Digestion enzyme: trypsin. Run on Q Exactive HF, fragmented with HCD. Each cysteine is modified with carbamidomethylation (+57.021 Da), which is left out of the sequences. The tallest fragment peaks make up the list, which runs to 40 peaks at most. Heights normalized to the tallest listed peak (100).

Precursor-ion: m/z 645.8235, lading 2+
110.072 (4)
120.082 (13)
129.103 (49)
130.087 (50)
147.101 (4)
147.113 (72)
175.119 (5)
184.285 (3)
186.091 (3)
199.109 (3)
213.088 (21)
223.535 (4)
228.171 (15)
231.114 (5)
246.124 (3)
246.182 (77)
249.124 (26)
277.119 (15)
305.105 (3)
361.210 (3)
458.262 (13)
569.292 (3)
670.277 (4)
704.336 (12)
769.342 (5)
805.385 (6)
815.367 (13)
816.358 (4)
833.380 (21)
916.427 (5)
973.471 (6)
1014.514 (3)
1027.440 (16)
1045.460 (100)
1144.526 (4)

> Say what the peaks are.
* 120.08 = imm. F
* 129.10 = y1-H2O+
* 130.09 = y1-NH3+
* 147.11 = y1+
* 213.09 = internal PD
* 228.17 = y2-H2O+
* 246.18 = y2+
* 249.12 = a2+
* 277.12 = b2+
* 361.21 = y3+
* 458.26 = y4+
* 569.29 = y5-H2O+
* 704.34 = b6+
* 805.39 = a7+
* 815.37 = b7-H2O+
* 816.36 = b7-NH3+
* 833.38 = b7+
* 1014.51 = y9+
* 1027.44 = b9-H2O+
* 1045.46 = b9+
* 1144.53 = b10+

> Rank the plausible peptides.
EFVGRDEPDVK [firm, 99%]